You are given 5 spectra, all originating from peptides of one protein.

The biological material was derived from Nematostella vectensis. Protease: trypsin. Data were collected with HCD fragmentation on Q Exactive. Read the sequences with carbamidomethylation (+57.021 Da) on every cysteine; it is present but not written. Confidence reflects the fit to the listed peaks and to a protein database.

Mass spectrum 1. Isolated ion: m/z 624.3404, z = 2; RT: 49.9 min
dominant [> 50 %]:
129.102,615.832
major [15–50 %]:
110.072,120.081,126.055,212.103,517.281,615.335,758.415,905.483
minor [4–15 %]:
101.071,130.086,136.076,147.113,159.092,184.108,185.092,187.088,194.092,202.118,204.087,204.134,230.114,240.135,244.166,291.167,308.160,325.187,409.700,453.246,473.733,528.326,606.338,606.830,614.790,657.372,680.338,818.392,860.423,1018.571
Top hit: QTIFTEQRPK
Assignment confidence: firm
Fragment matches:
101.07 → a1
120.08 → Imm-F
129.10 → y1-H2O
130.09 → y1-NH3
147.11 → y1
202.12 → a2
212.10 → b2-H2O
230.11 → b2
244.17 → y2
325.19 → b3-H2O
453.25 → y7(2+)
528.33 → y4
615.34 → parent-H2O(2+)
615.83 → parent-NH3(2+)
657.37 → y5
758.42 → y6
905.48 → y7
1018.57 → y8

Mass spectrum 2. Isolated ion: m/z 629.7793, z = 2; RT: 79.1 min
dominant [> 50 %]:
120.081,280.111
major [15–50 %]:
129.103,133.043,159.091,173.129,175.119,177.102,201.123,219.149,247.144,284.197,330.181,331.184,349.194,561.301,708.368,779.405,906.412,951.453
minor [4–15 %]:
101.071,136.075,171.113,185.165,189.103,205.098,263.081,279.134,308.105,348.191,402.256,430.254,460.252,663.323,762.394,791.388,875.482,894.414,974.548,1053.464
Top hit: CFGDAFTGVER
Assignment confidence: firm
Fragment matches:
120.08 → Imm-F
133.04 → a1
175.12 → y1
177.10 → int FG-CO
205.10 → int FG
280.11 → a2
308.11 → b2
460.25 → y4
561.30 → y5
708.37 → y6
779.41 → y7
951.45 → y9

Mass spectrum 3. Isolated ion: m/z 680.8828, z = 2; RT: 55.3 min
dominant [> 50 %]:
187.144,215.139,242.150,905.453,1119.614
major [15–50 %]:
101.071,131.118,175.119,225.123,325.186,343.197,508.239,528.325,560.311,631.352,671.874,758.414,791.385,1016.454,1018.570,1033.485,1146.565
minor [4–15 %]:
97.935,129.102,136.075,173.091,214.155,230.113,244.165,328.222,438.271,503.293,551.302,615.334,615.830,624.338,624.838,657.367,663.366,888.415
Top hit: IQTIFTEQRPK
Assignment confidence: firm
Fragment matches:
101.07 → Imm-Q
129.10 → y1-H2O
187.14 → int TI-CO
214.16 → a2
215.14 → int TI
225.12 → b2-NH3
230.11 → int QT
242.15 → b2
244.17 → y2
325.19 → b3-H2O
343.20 → b3
438.27 → b4-H2O
528.33 → y4
551.30 → y9-H2O(2+)
560.31 → y9(2+)
615.33 → y10-H2O(2+)
615.83 → y10-NH3(2+)
624.34 → y10(2+)
624.84 → y10(2+) isotope
657.37 → y5
671.87 → parent-H2O(2+)
758.41 → y6
1018.57 → y8
1119.61 → y9

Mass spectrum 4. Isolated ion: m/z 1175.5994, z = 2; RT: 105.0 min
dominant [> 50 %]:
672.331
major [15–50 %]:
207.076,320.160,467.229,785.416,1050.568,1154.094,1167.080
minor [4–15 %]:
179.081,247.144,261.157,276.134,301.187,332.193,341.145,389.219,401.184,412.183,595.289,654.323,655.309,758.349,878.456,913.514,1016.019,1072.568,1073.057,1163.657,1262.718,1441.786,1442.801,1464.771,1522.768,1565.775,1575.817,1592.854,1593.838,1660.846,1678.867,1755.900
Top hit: (carb)-YIFQYQSDVIHKIPNEANK
Assignment confidence: good
Fragment matches:
179.08 → a1
207.08 → b1
261.16 → y2
276.13 → int FQ
320.16 → b2
332.19 → y3
341.15 → int PNE
389.22 → int IFQ
412.18 → int PNEA
467.23 → b3
595.29 → b4
654.32 → y6-H2O
655.31 → y6-NH3
672.33 → y6
758.35 → b5
785.42 → y7
878.46 → y15(2+)
913.51 → y8
1016.02 → y17(2+)
1050.57 → y9
1072.57 → y18(2+)
1163.66 → y10
1167.08 → parent-NH3(2+)
1262.72 → y11
1464.77 → y13
1565.78 → b12
1575.82 → y14-NH3
1592.85 → y14
1660.85 → b13-H2O
1678.87 → b13
1755.90 → y15

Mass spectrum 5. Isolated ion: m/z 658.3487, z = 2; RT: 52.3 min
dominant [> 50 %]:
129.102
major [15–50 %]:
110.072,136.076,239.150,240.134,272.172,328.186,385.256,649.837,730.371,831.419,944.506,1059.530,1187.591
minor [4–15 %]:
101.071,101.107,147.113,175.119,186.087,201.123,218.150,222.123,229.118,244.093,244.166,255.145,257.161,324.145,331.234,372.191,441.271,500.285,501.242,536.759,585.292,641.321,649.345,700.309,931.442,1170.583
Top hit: KQDLTTEDIPR
Assignment confidence: firm
Fragment matches:
101.07 → Imm-Q
101.11 → a1
175.12 → y1
201.12 → int DL-CO
229.12 → int DL
239.15 → b2-H2O
240.13 → b2-NH3
244.09 → int QD
255.15 → y2-NH3
257.16 → b2
272.17 → y2
372.19 → b3
385.26 → y3
500.29 → y4
585.29 → y10-H2O(2+)
649.35 → parent-H2O(2+)
649.84 → parent-NH3(2+)
730.37 → y6
831.42 → y7
931.44 → b8
944.51 → y8
1059.53 → y9
1187.59 → y10

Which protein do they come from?
Vitellogenin (NEMVEDRAFT_v1g205229, A7S177).

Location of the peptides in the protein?
YIFQYQSDVIHKIPNEANK (22-40), KQDLTTEDIPR (393-403), IQTIFTEQRPK (429-439), QTIFTEQRPK (430-439), CFGDAFTGVER (1068-1078).

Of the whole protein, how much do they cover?
The coverage comes to 52 of 1488 residues, or 3%.